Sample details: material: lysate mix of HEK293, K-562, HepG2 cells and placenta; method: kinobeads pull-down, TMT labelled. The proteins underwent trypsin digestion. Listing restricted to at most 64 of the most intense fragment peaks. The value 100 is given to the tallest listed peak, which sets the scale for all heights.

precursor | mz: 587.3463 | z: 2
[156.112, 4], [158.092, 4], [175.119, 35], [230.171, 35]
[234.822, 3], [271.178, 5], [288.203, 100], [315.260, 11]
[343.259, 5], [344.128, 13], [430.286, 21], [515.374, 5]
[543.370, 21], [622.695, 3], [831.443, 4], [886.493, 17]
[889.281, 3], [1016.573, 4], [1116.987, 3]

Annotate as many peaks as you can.
175.119 [y1 +R] | 288.203 [y2 +I] | 831.443 [y7] | 343.259 [b1 +[TMT6plex]-L] | 430.286 [b2 +S] | 543.370 [b3 +L] | 886.493 [b6 +PMD] | 158.092 [y1-NH3] | 271.178 [y2-NH3] | 315.260 [a1] | 515.374 [a3] | 344.128 [int. PMD] | 230.171 [tag ion]

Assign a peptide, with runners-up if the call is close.
1. [TMT6plex]-LSLPMDIR - high, 99%